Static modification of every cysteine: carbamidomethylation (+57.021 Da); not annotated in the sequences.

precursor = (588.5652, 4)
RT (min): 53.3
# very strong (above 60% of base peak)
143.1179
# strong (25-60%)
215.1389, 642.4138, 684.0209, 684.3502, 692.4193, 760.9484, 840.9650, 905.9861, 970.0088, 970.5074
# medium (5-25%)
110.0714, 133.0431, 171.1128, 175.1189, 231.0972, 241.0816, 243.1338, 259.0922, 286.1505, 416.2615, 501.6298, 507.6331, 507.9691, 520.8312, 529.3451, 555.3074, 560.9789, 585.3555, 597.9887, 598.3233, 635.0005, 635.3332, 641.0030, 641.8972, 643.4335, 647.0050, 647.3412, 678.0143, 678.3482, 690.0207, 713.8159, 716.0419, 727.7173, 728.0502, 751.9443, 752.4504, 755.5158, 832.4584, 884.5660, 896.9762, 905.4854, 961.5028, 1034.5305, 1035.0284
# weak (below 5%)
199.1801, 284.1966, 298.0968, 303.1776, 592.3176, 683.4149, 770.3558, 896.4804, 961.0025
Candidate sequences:
1. GLLEEECHTLEREILILQR (99%)
Molecular formula: C101H171N29O33S; Precursor error: +0.1 ppm
Annotated peaks:
- 110.07: imm. H
- 133.04: imm. C(cam)
- 143.12: a2
- 171.11: b2
- 175.12: y1
- 215.14: int TL
- 231.10: int EE-CO
- 241.08: int EE-H2O
- 243.13: int LE
- 259.09: int EE
- 284.20: b3
- 286.15: y2-NH3
- 298.10: int CH
- 303.18: y2
- 416.26: y3
- 507.63: y12³⁺
- 507.97: y12³⁺ M+1
- 520.83: y8²⁺
- 529.35: y4
- 560.98: y13³⁺
- 585.36: y9²⁺
- 641.90: y10²⁺
- 647.01: y15³⁺
- 647.34: y15³⁺ M+1
- 683.41: y11-H2O²⁺
- 690.02: y16³⁺
- 692.42: y11²⁺
- 727.72: y17³⁺
- 728.05: y17³⁺ M+1
- 751.94: y12-H2O²⁺
- 752.45: y12-H2O²⁺ M+1
- 755.52: y6
- 760.95: y12²⁺
- 832.46: y13-NH3²⁺
- 840.97: y13²⁺
- 896.48: y14-H2O²⁺
- 896.98: y14-NH3²⁺
- 905.49: y14²⁺
- 905.99: y14²⁺ M+1
- 961.00: y15-H2O²⁺
- 961.50: y15-H2O²⁺ M+1
- 970.01: y15²⁺
- 970.51: y15²⁺ M+1
- 1034.53: y16²⁺
- 1035.03: y16²⁺ M+1

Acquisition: Sample details: run type: standard. Peptides were fragmented with HCD. These are synthetic peptides, not a digest.